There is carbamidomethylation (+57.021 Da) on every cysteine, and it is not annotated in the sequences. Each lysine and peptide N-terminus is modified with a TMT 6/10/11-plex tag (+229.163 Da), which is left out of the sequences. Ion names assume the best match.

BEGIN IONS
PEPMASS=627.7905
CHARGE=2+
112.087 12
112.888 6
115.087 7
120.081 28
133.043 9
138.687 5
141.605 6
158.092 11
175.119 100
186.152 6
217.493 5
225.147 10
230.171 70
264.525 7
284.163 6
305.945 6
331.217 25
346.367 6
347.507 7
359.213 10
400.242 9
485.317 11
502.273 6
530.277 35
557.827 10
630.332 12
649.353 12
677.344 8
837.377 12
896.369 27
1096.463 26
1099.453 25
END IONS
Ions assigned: 112.087 -> imm. R-NH3, 120.081 -> imm. F, 133.043 -> imm. C(cam), 158.092 -> y1-NH3, 175.119 -> y1, 230.171 -> intact tag, 331.217 -> a1, 359.213 -> b1, 530.277 -> b3, 649.353 -> a4, 677.344 -> b4, 837.377 -> b5, 896.369 -> y7
Best match: EGNFCNER
Confidence: near certain
Close rivals: -
Mods: only the fixed ones | Molecular formula: C48[13C]4H80N15[15N]O18S | Calculated monoisotopic mass: 1253.5662 Da | Precursor error: +0.2 ppm | Intensity explained: 67% | Bond coverage: 5 of 7 | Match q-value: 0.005 | Taxon: Homo sapiens | Residues whose order the peaks leave open: G2-N3, N6-E7

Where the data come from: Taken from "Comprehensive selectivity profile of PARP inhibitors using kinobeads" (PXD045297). Derived from Homo sapiens. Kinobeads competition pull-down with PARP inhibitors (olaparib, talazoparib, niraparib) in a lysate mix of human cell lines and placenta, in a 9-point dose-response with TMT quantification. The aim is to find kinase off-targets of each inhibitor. Sample details: material: lysate mix of HEK293, K-562, HepG2 cells and placenta; method: kinobeads pull-down, TMT labelled. The enzyme used for digestion was trypsin.